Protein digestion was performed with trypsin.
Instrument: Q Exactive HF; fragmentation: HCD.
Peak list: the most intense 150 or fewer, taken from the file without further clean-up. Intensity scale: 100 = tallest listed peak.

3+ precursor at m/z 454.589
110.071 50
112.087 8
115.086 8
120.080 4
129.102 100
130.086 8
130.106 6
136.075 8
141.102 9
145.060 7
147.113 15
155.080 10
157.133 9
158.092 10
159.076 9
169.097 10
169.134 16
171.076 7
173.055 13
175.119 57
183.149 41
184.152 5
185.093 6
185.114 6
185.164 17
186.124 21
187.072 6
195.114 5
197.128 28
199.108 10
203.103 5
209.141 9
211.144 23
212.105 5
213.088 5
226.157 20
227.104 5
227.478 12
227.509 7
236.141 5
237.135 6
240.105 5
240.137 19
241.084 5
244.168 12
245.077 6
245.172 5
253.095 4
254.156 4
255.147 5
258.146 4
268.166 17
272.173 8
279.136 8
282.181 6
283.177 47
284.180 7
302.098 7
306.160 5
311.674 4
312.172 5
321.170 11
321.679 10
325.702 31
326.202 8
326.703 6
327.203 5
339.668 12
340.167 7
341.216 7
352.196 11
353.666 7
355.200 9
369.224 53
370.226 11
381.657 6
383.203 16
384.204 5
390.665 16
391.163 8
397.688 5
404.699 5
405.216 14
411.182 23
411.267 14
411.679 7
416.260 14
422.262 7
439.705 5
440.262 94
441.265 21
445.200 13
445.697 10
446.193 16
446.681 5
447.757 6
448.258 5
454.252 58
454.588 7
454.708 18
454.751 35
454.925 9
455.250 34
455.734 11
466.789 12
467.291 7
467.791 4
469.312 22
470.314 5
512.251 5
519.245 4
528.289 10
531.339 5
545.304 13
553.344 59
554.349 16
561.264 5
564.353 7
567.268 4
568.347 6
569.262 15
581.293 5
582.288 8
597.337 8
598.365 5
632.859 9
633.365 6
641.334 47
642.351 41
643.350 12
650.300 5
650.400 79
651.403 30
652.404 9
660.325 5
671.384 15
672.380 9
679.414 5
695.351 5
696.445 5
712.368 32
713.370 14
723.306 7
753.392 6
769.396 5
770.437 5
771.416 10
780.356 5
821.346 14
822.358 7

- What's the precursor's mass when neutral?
  Neutral mass: 1360.745 Da; formula: (m/z − 1.00728) × 3.

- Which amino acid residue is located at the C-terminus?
  Arginine (R).

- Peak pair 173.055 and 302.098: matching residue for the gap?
  The interval measures 129.043 and matches glutamate (E), residue mass 129.043.

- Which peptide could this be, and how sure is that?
  DGEKPGKPLAPPR
Probability correct: 0.99

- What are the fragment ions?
  112.087 -> Imm-R-NH3, 145.060 -> a2, 158.092 -> y1-NH3, 173.055 -> b2, 175.119 -> y1, 185.114 -> y3++, 255.147 -> y2-NH3, 272.173 -> y2, 282.181 -> int. PLA, 283.177 -> int. KPG, 284.180 -> int. KPG M+1, 302.098 -> b3, 325.702 -> y6++, 326.202 -> y6++ M+1, 326.703 -> y6++ M+2, 327.203 -> y6++ M+3, 352.196 -> y3-NH3, 355.200 -> int. EKP, 369.224 -> y3, 370.226 -> y3 M+1, 405.216 -> b8++, 440.262 -> y4, 441.265 -> y4 M+1, 454.588 -> precursor+++, 454.925 -> precursor+++ M+1, 466.789 -> y9++, 467.291 -> y9++ M+1, 467.791 -> y9++ M+2, 553.344 -> y5, 554.349 -> y5 M+1, 564.353 -> int. PGKPLA, 650.400 -> y6, 651.403 -> y6 M+1, 652.404 -> y6 M+2, 712.368 -> b7, 713.370 -> b7 M+1

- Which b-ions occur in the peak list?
  b2, b3, b7 and b8.

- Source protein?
  Tenascin XB (TNXB, A0AAA9RSG2), residues 1297 to 1309 (shared; other genes: 1).